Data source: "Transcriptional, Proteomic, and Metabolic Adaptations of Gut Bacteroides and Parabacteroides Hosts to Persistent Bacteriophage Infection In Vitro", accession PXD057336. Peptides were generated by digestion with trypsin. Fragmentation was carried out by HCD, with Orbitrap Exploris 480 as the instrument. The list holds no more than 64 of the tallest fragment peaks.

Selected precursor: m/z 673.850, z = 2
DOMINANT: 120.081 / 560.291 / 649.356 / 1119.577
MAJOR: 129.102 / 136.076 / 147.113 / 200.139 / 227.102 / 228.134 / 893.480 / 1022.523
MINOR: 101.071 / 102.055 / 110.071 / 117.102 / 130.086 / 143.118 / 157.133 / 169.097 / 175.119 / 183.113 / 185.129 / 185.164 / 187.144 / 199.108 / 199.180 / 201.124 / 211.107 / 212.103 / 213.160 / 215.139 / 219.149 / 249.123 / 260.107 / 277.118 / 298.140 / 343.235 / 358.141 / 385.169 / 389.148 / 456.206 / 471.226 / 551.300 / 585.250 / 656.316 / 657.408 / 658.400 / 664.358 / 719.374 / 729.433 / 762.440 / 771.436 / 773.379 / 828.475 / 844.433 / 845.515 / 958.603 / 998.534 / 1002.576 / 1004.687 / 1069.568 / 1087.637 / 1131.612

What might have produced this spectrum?
INPEMLPYLEK
Match confidence: strong
Could also be: nothing close

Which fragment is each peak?
147.113 y1 +K
649.356 y5
762.440 y6 +L
893.480 y7 +M
1022.523 y8 +E
1119.577 y9 +P
560.291 y9(2+)
228.134 b2 +IN
129.102 y1-H2O
130.086 y1-NH3
211.107 b2-NH3
200.139 a2
358.141 internal PEM
471.226 internal PEML
102.055 immonium E
136.076 immonium Y

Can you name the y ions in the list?
y1, y5, y6, y7, y8 and y9.

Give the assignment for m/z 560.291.
The signal at m/z 560.291 corresponds to y9(2+), namely the last 9 residues (PEMLPYLEK), charge 2+.